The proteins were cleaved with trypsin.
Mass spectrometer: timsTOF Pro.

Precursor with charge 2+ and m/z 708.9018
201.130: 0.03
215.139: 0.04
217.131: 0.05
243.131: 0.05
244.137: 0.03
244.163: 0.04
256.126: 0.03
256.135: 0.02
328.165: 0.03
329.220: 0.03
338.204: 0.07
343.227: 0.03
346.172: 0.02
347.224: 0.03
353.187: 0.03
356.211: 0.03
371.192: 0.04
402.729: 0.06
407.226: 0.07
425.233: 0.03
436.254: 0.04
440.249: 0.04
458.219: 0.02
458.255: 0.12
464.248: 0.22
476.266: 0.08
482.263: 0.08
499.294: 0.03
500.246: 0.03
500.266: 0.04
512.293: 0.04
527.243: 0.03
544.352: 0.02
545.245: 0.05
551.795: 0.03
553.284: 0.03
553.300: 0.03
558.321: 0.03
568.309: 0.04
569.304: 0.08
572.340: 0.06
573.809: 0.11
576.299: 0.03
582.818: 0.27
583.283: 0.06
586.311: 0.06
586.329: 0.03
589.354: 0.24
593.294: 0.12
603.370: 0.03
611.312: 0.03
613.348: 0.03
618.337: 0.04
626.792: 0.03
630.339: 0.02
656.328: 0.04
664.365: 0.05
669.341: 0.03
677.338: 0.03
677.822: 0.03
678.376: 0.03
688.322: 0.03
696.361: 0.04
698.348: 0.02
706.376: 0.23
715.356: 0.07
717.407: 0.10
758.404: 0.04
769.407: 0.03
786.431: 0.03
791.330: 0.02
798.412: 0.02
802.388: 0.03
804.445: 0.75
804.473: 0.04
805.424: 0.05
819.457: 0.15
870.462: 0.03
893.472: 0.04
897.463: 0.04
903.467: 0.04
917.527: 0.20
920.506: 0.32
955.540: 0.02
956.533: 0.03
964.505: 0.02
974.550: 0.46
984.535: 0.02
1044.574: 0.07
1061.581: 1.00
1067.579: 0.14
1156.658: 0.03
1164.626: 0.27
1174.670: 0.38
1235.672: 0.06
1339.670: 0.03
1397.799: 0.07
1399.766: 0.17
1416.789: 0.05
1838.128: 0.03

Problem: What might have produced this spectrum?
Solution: ELLSGLSQLESLK (99%)

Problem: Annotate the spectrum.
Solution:
mz,ion
347.22,y3 +SLK
476.27,y4 +E
589.35,y5 +L
717.41,y6 +Q
804.45,y7 +S
402.73,y7(2+)
917.53,y8 +L
974.55,y9 +G
1061.58,y10 +S
1174.67,y11 +L
243.13,b2 +EL
356.21,b3 +L
500.27,b5 +SG
613.35,b6 +L
329.22,y3-H2O
458.26,y4-H2O
572.34,y5-NH3
786.43,y7-H2O
956.53,y9-H2O
1044.57,y10-NH3
1156.66,y11-H2O
338.20,b3-H2O
425.23,b4-H2O
482.26,b5-H2O
215.14,a2
1416.79,p
371.19,int(QLE)
458.22,int(SQLE)

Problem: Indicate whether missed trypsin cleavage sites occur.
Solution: No missed sites.

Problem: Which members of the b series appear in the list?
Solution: b2, b3, b5 and b6.

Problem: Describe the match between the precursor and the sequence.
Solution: m/z (calc) = 708.9009; error = +1.3 ppm.